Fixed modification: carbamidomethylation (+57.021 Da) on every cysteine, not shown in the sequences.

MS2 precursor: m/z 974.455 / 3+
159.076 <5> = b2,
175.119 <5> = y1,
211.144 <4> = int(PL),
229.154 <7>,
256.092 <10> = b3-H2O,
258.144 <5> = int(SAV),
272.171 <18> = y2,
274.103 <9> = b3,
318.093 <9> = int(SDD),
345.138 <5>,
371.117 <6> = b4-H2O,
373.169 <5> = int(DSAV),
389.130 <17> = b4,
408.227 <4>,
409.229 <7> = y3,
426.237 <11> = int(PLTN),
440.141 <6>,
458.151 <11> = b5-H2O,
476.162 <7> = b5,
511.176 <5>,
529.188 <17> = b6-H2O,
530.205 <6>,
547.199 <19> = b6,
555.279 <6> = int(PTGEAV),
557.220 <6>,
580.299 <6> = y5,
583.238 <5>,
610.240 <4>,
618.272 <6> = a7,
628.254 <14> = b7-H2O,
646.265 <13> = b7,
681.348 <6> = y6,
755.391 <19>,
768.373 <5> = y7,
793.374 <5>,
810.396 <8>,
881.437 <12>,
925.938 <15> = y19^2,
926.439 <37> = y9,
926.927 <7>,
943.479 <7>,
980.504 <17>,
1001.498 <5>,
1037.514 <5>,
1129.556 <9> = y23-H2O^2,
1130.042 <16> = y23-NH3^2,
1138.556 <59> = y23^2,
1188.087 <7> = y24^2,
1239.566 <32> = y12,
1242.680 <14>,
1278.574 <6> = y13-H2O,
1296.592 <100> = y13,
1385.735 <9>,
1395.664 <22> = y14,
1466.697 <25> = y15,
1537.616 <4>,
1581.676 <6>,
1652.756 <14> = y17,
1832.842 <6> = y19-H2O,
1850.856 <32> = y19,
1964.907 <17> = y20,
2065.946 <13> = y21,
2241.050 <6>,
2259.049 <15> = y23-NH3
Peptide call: ASDDSAVPLTNPTGEAVGPSEGTSTGNHPR
Confidence in the match: 99%
Modified residues: none; Backbone bonds with an ion: 21 of 29; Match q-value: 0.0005; Precursor neutral mass: 2920.343 Da; Order taken from the database: A1-S2, P8-L9, P12-T13, G14-E15, P19-E21, G22-T23, G26-N27

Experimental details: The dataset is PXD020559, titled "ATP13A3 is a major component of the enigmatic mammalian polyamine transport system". Sample organism: Cricetulus griseus. Enzyme used for proteolysis: trypsin. What were the spectra measured on? Q Exactive HF. Note that fragments of known charge are reported as if singly charged.